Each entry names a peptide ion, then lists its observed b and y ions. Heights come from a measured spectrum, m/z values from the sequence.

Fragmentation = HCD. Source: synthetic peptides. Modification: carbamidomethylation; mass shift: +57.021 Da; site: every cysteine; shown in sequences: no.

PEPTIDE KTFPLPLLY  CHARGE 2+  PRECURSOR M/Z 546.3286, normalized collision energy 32
"910.576","27" = b8
"797.492","100" = b7
"715.439","2" = y6
"684.408","4" = b6
"618.386","1" = y5
"587.355","75" = b5
"505.302","17" = y4
"474.271","3" = b4
"399.250","1" = b7 2+
"377.218","5" = b3
"342.708","21" = b6 2+
"295.165","43" = y2
"294.181","4" = b5 2+
"230.150","2" = b2
"182.081","66" = y1

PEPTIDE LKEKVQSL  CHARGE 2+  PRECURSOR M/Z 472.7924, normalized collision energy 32
"831.493","43" = y7
"813.483","12" = b7
"726.451","15" = b6
"703.398","100" = y6
"598.392","6" = b5
"574.356","15" = y5
"499.324","6" = b4
"446.261","6" = y4
"416.250","54" = y7 2+
"407.245","9" = b7 2+
"371.229","9" = b3
"347.193","15" = y3
"242.186","24" = b2
"219.134","48" = y2
"132.102","30" = y1

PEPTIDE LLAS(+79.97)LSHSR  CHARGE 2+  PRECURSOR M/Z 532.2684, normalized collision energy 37
"766.324","10" = y6
"599.326","42" = y5
"486.242","100" = y4
"475.726","7" = y8 2+
"465.211","5" = b4
"399.210","38" = y3
"300.167","4" = y5 2+
"262.151","30" = y2
"243.625","10" = y4 2+
"227.175","73" = b2
"175.119","88" = y1

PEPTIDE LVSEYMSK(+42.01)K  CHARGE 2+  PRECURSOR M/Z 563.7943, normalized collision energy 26
"1013.497","7" = y8
"914.429","100" = y7
"827.397","7" = y6
"698.354","17" = y5
"535.291","8" = y4
"507.252","1" = y8 2+
"457.718","3" = y7 2+
"429.234","1" = b4
"404.250","7" = y3
"317.218","3" = y2
"300.192","4" = b3
"213.160","27" = b2
"147.113","2" = y1

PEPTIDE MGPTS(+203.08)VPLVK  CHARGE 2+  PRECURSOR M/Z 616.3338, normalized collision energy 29
"1100.620","4" = y9
"1043.598","2" = y8
"946.546","2" = y7
"845.498","1" = y6
"555.386","8" = y5
"522.303","11" = y8 2+
"456.318","100" = y4
"387.170","1" = b4
"286.122","2" = b3
"246.181","4" = y2
"189.069","8" = b2
"147.113","6" = y1

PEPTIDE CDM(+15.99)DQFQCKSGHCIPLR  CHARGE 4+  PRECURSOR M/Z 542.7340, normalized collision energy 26
"873.414","5" = y14 2+
"813.254","5" = b6
"755.779","20" = b12 2+
"751.871","15" = y12 2+
"678.337","25" = y11 2+
"669.966","35" = y16 3+
"666.186","25" = b5
"658.370","30" = y5
"631.624","50" = y15 3+
"614.308","45" = y10 2+
"595.227","10" = b14 3+
"582.612","30" = y14 3+
"557.532","30" = b13 3+
"544.270","25" = y13 3+
"538.127","15" = b4
"534.293","20" = y9 2+
"504.188","15" = b12 3+
"501.583","15" = y12 3+
"498.340","20" = y4
"470.245","15" = y8 2+
"452.561","10" = y11 3+
"409.874","5" = y10 3+
"385.256","100" = y3
"329.689","10" = y5 2+
"276.065","15" = b2
"175.119","10" = y1

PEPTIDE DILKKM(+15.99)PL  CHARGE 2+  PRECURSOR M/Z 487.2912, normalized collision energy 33
"745.464","48" = y6
"632.380","32" = y5
"598.392","14" = b5
"504.285","17" = y4
"429.778","27" = y7 2+
"421.744","4" = b7 2+
"376.190","13" = y3
"373.236","44" = y6 2+
"342.202","9" = b3
"316.694","5" = y5 2+
"229.155","100" = y2
"229.118","54" = b2
"132.102","7" = y1

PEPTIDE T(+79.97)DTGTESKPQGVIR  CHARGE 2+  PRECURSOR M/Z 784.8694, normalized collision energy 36
"1387.718","1" = y13
"1272.691","2" = y12
"1171.643","12" = y11
"1114.621","6" = y10
"1013.574","14" = y9
"884.531","30" = y8
"797.499","14" = y7
"694.362","3" = y13 2+
"669.404","100" = y6
"636.849","10" = y12 2+
"586.325","5" = y11 2+
"572.352","5" = y5
"557.814","2" = y10 2+
"507.291","1" = y9 2+
"444.293","7" = y4
"442.769","2" = y8 2+
"399.253","2" = y7 2+
"387.271","1" = y3
"288.203","5" = y2
"175.119","14" = y1

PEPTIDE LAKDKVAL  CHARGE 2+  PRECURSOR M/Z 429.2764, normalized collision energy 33
"744.461","63" = y7
"726.451","14" = b7
"673.424","100" = y6
"655.414","31" = b6
"556.345","15" = b5
"545.329","55" = y5
"430.302","19" = y4
"428.250","19" = b4
"372.734","69" = y7 2+
"363.729","14" = b7 2+
"337.216","37" = y6 2+
"328.211","8" = b6 2+
"313.223","4" = b3
"302.207","5" = y3
"203.139","58" = y2
"185.128","41" = b2
"132.102","70" = y1

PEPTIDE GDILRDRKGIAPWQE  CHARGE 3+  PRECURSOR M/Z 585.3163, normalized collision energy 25
"803.944","47" = b14 2+
"739.915","100" = b13 2+
"670.352","2" = b6
"646.875","8" = b12 2+
"598.349","32" = b11 2+
"562.830","5" = b10 2+
"559.251","4" = y4
"542.799","1" = y9 2+
"276.119","15" = y2
"148.060","29" = y1

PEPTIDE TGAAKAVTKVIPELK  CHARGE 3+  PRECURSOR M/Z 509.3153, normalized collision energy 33
"1097.693","4" = y10
"1040.646","4" = b11
"1026.656","4" = y9
"927.562","10" = b10
"828.494","5" = b9
"826.540","8" = y7
"712.945","20" = y14 2+
"700.399","13" = b8
"698.445","29" = y6
"690.417","2" = b14 2+
"684.435","14" = y13 2+
"648.916","17" = y12 2+
"633.874","10" = b13 2+
"613.398","13" = y11 2+
"599.376","46" = y5
"569.353","3" = b12 2+
"549.350","8" = y10 2+
"520.827","9" = b11 2+
"513.832","2" = y9 2+
"500.283","11" = b6
"486.292","100" = y4
"464.285","22" = b10 2+
"429.246","5" = b5
"414.751","4" = b9 2+
"413.773","8" = y7 2+
"389.239","4" = y3
"301.151","9" = b4
"260.197","61" = y2
"243.650","3" = y4 2+
"230.114","23" = b3
"159.076","40" = b2
"147.113","28" = y1

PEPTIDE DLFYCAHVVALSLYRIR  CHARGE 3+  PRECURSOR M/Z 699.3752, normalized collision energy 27
"1006.445","1" = b8
"961.503","1" = b16 2+
"934.504","64" = y15 2+
"860.969","100" = y14 2+
"779.438","78" = y13 2+
"663.904","17" = y11 2+
"595.374","5" = y10 2+
"545.840","4" = y9 2+
"539.250","4" = b4
"460.787","1" = y7 2+
"376.187","23" = b3
"229.118","34" = b2
"175.119","7" = y1